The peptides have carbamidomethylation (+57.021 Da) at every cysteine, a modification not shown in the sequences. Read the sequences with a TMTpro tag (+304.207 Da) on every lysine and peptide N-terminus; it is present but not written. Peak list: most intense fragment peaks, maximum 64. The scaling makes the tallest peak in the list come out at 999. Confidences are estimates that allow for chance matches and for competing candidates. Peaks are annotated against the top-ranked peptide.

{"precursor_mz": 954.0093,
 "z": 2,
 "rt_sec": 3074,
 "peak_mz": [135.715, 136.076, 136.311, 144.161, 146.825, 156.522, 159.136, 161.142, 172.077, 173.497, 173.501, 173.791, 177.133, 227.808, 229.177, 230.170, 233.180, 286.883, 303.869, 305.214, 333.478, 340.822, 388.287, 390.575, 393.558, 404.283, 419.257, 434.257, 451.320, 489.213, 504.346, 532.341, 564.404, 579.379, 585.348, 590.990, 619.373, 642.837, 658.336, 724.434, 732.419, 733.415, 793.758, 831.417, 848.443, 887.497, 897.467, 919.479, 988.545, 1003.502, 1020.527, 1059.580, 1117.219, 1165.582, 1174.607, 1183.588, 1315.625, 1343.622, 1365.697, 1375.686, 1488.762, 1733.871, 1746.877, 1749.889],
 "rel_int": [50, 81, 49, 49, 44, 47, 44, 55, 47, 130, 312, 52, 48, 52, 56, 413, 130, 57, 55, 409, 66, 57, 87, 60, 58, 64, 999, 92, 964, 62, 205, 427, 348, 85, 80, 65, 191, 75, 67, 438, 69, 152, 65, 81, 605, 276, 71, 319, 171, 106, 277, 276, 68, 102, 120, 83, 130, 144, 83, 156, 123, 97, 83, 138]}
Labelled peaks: y1 = 451.320 | y2 = 564.404 | y3 = 724.434 | y4 = 887.497 | y5 = 988.545 | y6 = 1059.580 | y7 = 1174.607 | y9 = 1375.686 | y10 = 1488.762 | b1 = 419.257 | b2 = 532.341 | b3 = 619.373 | b4 = 733.415 | b5 = 848.443 | b6 = 919.479 | b7 = 1020.527 | b8 = 1183.588 | b9 = 1343.622 | b5-NH3 = 831.417 | b7-NH3 = 1003.502 | b8-H2O = 1165.582 | a2 = 504.346 | a9 = 1315.625 | imm. Y = 136.076 | cleaved tag = 305.214
Likeliest peptide: NISNDATYCIK (secure, 99%)
Mods: only the fixed ones | Elemental formula: C70[13C]14H137N17[15N]4O26S | Explained intensity: 69% | From protein: Endoribonuclease LACTB2 (Lactb2, Q561R9) | Protein's organism: Rattus norvegicus | Precursor neutral mass: 1906.004 Da

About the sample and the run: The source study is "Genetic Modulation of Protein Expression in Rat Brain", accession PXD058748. Origin (species): Rattus norvegicus. Sample conditions: material: whole brain. Protein digestion was performed with trypsin. How were the spectra acquired? On Orbitrap Fusion, using HCD.